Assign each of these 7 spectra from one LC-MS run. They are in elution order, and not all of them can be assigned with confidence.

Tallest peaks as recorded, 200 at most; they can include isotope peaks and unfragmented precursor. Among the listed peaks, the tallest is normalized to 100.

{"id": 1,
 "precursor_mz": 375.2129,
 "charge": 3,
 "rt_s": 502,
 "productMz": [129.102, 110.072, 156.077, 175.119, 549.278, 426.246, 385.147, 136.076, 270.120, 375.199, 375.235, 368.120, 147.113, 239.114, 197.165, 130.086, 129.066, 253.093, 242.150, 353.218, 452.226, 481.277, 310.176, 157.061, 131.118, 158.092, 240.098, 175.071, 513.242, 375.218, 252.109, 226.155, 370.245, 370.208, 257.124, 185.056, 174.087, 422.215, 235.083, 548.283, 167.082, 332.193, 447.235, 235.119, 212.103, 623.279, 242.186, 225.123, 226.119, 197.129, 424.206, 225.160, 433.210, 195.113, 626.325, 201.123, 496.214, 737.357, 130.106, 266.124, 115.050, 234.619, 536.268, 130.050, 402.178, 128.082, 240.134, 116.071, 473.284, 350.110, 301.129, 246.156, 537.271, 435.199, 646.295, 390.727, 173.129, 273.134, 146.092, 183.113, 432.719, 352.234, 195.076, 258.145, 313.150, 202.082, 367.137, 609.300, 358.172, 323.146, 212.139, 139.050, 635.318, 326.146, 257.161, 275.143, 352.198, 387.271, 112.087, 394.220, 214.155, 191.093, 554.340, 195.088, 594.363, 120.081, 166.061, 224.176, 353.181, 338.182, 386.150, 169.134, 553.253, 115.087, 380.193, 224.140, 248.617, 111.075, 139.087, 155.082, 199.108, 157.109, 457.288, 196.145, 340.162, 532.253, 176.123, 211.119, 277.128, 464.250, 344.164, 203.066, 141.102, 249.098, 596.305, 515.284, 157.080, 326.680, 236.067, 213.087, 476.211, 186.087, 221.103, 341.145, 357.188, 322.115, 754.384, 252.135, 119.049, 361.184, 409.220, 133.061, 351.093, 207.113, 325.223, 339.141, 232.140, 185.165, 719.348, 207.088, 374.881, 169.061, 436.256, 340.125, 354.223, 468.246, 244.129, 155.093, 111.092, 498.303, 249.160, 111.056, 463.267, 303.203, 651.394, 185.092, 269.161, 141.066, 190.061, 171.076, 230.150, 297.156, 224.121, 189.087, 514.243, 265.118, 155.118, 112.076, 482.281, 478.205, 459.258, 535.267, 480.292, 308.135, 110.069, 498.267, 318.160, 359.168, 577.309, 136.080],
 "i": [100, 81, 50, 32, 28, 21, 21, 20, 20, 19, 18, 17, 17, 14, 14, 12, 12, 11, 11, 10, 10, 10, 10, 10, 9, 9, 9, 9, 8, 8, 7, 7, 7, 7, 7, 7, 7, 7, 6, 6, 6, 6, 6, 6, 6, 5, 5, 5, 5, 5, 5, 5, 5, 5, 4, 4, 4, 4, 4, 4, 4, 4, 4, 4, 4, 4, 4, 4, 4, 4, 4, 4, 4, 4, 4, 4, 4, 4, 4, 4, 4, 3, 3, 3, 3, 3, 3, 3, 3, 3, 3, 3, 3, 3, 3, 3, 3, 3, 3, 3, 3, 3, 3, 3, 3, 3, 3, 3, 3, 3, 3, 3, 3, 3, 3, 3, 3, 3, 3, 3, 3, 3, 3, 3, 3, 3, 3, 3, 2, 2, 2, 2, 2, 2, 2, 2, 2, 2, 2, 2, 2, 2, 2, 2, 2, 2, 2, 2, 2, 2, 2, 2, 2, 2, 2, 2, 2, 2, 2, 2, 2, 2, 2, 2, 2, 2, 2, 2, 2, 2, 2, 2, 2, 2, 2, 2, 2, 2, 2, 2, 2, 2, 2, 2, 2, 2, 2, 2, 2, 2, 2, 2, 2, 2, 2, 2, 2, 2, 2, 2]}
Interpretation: KIQQLKN[Deamidated]NH (98%)
Precursor error: +2.1 ppm
Species: Mus musculus
Residues whose order the peaks leave open: none
Interpreted peaks: 110.072 imm(H), 111.075 imm(H) iso1, 156.077 y1, 157.080 y1 iso1, 224.176 b2-18, 225.160 b2-17, 242.186 b2, 252.109 y2-18, 252.135 y6^3+, 253.093 y2-17, 257.124 y4^2+, 270.120 y2, 352.234 b3-18, 353.218 b3-17, 354.223 b3-17 iso1, 358.172 int(KN[Deamidated]N), 367.137 y3-18, 368.120 y3-17, 370.208 int(IQQ), 370.245 b3, 385.147 y3, 386.150 y3 iso1, 433.210 y7-17^2+, 480.292 b4-18, 481.277 b4-17, 482.281 b4-17 iso1, 496.214 y4-17, 498.267 y8^2+, 498.303 b4, 513.242 y4, 514.243 y4 iso1, 594.363 b5-17, 609.300 y5-17, 626.325 y5, 737.357 y6-17, 754.384 y6

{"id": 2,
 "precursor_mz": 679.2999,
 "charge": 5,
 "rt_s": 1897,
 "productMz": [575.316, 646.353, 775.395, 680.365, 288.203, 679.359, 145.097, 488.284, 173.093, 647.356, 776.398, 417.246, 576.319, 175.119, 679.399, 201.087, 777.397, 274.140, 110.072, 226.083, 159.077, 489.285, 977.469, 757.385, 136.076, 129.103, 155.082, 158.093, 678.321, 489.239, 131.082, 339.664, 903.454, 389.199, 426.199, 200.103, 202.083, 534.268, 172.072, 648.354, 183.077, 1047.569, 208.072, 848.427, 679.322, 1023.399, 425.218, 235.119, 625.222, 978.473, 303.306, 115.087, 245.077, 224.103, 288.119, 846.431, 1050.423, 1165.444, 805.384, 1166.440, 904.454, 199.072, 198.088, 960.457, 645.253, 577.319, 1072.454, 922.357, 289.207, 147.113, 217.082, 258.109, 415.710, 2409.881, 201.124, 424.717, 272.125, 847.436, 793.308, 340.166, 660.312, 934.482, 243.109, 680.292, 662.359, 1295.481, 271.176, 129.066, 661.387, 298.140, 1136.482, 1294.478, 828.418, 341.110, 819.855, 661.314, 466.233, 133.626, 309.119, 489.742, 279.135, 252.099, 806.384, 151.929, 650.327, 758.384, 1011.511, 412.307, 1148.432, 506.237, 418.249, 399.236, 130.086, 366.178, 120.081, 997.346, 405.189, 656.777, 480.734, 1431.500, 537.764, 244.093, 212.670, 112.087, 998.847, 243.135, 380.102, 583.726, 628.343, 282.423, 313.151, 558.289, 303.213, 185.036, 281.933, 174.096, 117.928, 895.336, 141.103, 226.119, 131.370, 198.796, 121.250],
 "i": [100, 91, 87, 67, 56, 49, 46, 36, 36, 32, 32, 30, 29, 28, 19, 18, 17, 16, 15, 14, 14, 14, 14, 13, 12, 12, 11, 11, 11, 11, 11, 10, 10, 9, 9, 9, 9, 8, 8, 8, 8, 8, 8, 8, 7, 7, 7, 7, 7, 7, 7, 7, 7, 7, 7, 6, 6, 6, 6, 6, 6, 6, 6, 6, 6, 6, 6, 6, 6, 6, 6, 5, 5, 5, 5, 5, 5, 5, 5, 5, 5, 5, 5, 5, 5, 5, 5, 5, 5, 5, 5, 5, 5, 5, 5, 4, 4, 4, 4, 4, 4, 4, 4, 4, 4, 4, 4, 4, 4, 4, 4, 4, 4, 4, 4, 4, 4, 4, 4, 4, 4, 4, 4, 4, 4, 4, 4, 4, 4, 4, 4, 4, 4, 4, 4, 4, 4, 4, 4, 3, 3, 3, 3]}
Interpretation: no confident match

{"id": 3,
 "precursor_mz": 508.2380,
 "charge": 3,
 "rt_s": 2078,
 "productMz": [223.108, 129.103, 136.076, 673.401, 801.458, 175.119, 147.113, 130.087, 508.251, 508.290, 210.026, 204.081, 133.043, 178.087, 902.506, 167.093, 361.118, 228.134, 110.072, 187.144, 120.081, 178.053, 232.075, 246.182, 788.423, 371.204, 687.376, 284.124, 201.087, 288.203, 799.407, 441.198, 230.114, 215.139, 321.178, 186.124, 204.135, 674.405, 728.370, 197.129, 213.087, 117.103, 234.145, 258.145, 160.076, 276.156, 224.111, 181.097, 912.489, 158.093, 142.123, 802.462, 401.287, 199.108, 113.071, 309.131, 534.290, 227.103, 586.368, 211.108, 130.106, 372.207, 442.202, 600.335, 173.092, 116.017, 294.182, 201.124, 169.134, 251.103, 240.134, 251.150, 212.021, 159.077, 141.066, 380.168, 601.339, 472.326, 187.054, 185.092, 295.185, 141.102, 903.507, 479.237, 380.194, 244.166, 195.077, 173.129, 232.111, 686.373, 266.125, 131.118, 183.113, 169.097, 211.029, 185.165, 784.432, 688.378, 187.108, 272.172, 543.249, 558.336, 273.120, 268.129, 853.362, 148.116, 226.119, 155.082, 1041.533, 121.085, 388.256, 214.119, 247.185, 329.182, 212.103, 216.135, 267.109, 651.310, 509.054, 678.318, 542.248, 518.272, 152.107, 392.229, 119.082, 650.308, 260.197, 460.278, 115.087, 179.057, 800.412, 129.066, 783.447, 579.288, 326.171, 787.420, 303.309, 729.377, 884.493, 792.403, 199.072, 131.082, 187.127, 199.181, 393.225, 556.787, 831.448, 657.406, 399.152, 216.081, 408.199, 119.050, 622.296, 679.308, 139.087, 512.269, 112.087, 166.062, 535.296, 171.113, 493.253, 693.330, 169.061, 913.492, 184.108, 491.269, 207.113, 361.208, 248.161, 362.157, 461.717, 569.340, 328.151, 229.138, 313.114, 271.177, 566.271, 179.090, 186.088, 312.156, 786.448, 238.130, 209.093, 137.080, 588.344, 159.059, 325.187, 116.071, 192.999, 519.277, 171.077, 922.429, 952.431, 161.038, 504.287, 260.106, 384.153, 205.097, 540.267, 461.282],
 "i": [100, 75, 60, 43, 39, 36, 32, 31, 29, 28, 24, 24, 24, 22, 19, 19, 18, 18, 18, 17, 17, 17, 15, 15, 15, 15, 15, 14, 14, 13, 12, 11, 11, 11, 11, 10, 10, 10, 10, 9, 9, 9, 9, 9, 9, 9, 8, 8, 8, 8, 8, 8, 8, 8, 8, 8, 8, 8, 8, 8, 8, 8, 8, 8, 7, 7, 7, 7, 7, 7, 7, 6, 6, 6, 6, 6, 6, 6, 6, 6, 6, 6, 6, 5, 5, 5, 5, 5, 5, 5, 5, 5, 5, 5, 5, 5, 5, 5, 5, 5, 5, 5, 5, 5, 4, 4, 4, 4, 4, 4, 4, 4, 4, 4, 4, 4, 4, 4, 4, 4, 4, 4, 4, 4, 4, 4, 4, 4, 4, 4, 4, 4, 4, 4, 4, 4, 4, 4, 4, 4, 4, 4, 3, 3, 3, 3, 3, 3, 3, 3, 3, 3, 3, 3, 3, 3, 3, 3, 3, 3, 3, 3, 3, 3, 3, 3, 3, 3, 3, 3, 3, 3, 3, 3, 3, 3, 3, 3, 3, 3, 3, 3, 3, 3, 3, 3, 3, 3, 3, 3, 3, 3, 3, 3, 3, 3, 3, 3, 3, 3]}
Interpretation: SYC[Carbamidomethyl]AEIAH[Carbamidomethyl]NVSSK (75%)
Interpreted peaks: 110.072 imm(H), 129.103 y1-18, 130.087 y1-17, 130.106 y1-18 iso1, 133.043 imm(C(cam)), 136.076 imm(Y), 137.080 imm(Y) iso1, 147.113 y1, 148.116 y1 iso1, 216.135 y2-18, 223.108 a2, 224.111 a2 iso1, 234.145 y2, 251.103 b2, 321.178 y3, 361.118 int(C[Carbamidomethyl]AE), 380.168 int(AH[Carbamidomethyl]N), 408.199 int(H[Carbamidomethyl]NV), 479.237 int(AH[Carbamidomethyl]NV), 493.253 int(IAH[Carbamidomethyl]N), 508.251 int(EIAH[Carbamidomethyl]), 512.269 y9-18^2+, 534.290 y5, 535.296 y5 iso1, 556.787 y10^2+, 728.370 y6, 729.377 y6 iso1, 799.407 y7, 800.412 y7 iso1, 912.489 y8, 913.492 y8 iso1, 1041.533 y9

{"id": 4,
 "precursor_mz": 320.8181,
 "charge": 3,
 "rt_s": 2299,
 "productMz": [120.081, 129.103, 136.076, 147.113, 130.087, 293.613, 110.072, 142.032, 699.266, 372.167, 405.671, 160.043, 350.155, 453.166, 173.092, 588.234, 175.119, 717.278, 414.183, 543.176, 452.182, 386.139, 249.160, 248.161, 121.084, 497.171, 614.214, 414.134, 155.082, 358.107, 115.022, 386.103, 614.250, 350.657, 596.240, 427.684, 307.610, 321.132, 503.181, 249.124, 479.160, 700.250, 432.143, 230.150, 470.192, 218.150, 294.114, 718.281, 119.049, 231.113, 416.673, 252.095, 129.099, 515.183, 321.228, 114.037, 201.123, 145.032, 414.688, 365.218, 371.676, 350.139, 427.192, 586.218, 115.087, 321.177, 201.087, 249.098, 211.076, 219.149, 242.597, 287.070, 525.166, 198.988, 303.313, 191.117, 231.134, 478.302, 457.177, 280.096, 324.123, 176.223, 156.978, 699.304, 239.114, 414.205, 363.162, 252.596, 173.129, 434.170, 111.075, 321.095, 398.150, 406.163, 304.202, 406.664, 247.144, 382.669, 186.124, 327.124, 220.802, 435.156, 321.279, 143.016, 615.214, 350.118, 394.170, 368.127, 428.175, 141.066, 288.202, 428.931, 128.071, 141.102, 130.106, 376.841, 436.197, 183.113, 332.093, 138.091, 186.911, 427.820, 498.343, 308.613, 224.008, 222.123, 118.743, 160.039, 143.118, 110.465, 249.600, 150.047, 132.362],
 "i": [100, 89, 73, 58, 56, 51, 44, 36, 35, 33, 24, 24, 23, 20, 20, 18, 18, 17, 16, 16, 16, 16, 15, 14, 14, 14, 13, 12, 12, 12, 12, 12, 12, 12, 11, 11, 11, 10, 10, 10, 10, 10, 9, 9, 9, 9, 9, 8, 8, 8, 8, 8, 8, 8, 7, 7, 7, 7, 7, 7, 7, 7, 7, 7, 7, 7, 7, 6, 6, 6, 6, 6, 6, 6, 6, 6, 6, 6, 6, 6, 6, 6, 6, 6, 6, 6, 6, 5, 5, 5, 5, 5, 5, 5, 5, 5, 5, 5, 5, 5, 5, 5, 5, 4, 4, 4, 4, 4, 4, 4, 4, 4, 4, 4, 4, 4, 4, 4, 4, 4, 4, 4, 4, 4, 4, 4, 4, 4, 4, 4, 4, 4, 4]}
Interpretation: C[Pyro-carbamidomethyl]IEEAIDK (40%)
Interpreted peaks: 129.103 y1-18, 130.087 y1-17, 130.106 y1-18 iso1, 147.113 y1, 368.127 b3-18, 386.139 b3, 497.171 b4-18, 515.183 b4, 586.218 b5, 699.304 b6

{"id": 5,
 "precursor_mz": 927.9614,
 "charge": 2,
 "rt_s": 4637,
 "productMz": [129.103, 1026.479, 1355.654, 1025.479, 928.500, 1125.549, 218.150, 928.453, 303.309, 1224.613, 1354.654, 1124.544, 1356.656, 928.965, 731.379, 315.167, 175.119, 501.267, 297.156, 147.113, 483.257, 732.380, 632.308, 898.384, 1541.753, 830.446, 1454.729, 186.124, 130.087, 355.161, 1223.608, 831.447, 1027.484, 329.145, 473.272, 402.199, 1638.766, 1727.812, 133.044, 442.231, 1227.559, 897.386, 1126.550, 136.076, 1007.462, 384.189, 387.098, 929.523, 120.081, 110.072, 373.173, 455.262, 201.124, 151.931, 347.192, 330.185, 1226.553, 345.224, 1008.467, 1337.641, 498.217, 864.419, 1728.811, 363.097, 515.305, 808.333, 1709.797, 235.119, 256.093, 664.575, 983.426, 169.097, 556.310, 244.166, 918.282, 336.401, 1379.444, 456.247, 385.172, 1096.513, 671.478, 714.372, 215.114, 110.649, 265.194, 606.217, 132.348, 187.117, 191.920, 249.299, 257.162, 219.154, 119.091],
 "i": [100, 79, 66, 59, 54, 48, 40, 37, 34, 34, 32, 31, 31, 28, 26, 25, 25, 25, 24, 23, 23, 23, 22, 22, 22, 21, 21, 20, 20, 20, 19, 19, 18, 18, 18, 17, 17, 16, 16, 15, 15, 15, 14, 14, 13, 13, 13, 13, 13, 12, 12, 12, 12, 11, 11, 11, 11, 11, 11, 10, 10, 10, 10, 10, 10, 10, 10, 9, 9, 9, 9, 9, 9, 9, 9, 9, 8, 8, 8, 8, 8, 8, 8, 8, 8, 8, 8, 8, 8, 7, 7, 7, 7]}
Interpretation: KGESVMVVPTLSEEEAK with a sodium ion in place of a proton (+21.982 Da); the site is not settled (90%)
Species: Mus musculus
Interpreted peaks: 129.103 y1-18, 130.087 y1-17, 147.113 y1, 169.097 b2-17, 186.124 b2, 201.124 y2-17, 218.150 y2, 219.154 y2 iso1, 297.156 b3-18, 315.167 b3, 330.185 int(VMV), 347.192 y3, 373.173 int(GESV), 384.189 b4-18, 385.172 b4-17, 402.199 b4, 473.272 a5, 483.257 b5-18, 498.217 y4, 501.267 b5, 632.308 b6, 731.379 b7, 732.380 b7 iso1, 830.446 b8, 831.447 b8 iso1, 1007.462 y9-18, 1008.467 y9-18 iso1, 1025.479 y9, 1124.544 y10, 1223.608 y11, 1354.654 y12, 1709.797 y16-17

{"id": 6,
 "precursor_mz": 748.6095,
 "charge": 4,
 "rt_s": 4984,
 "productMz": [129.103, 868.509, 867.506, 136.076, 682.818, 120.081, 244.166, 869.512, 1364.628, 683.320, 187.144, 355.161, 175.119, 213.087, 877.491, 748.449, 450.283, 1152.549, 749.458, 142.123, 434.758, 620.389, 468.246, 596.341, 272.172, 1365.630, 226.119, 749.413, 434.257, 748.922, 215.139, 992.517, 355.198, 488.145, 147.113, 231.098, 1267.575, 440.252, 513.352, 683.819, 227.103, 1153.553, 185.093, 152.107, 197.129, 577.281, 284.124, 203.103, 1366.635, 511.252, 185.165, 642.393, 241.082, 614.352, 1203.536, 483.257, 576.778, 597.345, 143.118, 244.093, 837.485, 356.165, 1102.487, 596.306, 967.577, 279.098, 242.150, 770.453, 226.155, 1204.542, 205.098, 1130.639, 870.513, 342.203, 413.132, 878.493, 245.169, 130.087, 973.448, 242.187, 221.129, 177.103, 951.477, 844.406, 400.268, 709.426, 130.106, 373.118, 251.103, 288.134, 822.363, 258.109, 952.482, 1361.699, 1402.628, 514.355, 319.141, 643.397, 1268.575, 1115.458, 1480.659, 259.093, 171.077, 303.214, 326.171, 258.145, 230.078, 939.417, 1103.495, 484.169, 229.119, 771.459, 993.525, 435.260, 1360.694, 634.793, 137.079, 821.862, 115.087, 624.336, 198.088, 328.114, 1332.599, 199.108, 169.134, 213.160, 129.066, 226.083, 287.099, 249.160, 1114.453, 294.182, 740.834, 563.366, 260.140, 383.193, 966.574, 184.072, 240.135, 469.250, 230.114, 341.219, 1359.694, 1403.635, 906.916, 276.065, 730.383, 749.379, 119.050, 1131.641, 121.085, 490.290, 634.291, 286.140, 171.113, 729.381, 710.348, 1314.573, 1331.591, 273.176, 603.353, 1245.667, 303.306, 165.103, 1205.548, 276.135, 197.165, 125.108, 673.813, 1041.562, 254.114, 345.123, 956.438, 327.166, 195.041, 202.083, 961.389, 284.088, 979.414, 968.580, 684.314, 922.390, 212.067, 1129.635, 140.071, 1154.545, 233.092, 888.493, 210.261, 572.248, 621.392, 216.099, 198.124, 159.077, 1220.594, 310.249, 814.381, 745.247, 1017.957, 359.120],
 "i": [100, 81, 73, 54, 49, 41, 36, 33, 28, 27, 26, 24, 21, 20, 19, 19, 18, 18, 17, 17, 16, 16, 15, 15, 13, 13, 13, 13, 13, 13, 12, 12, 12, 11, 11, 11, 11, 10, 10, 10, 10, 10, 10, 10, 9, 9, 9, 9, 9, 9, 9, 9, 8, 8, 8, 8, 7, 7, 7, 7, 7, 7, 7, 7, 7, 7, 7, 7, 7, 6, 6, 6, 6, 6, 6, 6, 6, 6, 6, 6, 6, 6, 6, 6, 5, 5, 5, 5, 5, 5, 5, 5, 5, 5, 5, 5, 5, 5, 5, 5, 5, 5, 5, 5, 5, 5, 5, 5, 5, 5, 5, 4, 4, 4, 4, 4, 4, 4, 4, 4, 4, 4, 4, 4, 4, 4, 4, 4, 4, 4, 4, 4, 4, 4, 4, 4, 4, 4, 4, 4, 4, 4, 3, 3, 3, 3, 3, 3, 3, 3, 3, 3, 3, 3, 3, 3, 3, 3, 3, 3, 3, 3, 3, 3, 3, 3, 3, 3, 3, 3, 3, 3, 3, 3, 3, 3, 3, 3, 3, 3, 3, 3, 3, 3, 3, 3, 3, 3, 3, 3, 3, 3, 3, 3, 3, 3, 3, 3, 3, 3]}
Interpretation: LTEEGDALKEEMNKAQTEEDDLQEPK at M+1 (85%)
Species: Mus musculus
Residues whose order the peaks leave open: L1-T2, E3-M12, N13-K14, L22-E24
Interpreted peaks: 129.103 y1-18, 130.087 y1-17, 130.106 y1-18 iso1, 147.113 y1, 187.144 a2, 197.129 b2-18, 215.139 b2, 226.155 y2-18, 244.166 y2, 245.169 y2 iso1, 326.171 b3-18, 355.198 y3-18, 483.257 y4-18, 596.341 y5-18, 597.345 y5-18 iso1, 614.352 y5, 673.813 b12^2+, 729.381 y6, 730.383 y6 iso1, 814.381 y14-17^2+, 844.406 y7, 973.448 y8, 1102.487 y9, 1103.495 y9 iso1, 1203.536 y10, 1204.542 y10 iso1, 1205.548 y10 iso2, 1314.573 y11-17, 1331.591 y11, 1332.599 y11 iso1, 1402.628 y12, 1403.635 y12 iso1

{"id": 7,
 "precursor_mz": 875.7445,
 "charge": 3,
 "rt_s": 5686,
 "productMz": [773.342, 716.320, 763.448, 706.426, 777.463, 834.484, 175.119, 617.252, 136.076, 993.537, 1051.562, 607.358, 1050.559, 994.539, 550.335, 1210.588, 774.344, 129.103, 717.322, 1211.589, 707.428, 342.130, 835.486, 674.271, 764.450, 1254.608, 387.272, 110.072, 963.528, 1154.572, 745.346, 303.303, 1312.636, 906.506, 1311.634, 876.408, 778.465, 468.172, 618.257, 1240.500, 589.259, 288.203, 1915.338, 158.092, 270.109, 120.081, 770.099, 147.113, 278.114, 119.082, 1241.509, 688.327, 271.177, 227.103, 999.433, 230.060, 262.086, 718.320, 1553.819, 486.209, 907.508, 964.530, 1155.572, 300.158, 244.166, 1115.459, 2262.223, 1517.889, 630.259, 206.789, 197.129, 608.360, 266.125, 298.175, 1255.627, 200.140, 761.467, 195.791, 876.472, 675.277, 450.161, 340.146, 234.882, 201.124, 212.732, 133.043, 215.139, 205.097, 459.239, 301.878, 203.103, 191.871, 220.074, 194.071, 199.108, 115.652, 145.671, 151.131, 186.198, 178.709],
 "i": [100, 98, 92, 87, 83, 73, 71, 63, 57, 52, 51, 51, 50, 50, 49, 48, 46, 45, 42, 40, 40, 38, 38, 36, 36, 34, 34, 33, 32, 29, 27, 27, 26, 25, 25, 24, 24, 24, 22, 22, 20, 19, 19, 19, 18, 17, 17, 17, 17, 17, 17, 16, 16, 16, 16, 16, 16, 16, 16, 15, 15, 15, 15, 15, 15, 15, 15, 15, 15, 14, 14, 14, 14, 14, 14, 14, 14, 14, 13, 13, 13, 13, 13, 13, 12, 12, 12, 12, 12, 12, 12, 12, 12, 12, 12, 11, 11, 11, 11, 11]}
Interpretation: YNAHMVPEDGSLTC[Carbamidomethyl]SE[Carbamidomethyl]AGVYVLR (40%); YNAHMVPE[Carbamidomethyl]DGSLTC[Carbamidomethyl]SEAGVYVLR (10%)
The doubt is over which residue is modified.
Interpreted peaks (best match): 110.072 imm(H), 133.043 imm(C(cam)), 136.076 imm(Y), 158.092 y1-17, 175.119 y1, 271.177 y2-17, 278.114 b2, 288.203 y2, 340.146 int(AHM), 342.130 int(PED), 387.272 y3, 486.209 b4, 550.335 y4, 589.259 a5, 617.252 b5, 618.257 b5 iso1, 688.327 a6, 706.426 y6, 707.428 y6 iso1, 716.320 b6, 717.322 b6 iso1, 718.320 b6 iso2, 777.463 y7, 778.465 y7 iso1, 963.528 y8, 964.530 y8 iso1, 1050.559 y9, 1051.562 y9 iso1, 1210.588 y10, 1211.589 y10 iso1, 1311.634 y11, 1312.636 y11 iso1

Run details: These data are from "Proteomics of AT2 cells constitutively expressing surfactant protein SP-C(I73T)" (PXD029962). The origin of the sample is Mus musculus. AT2 cells isolated, proteins extracted by MPLEx, reduced, alkylated, trypsin digested, C18 desalted; nanoLC (70 cm C18) on Q Exactive HF-X, data-dependent HCD, label-free. The sample: strain: C57BL/6J; material: isolated lung alveolar type 2 cells; genotype: wild type (WT/CreERT). The digestion used trypsin. Spectra were acquired by HCD fragmentation.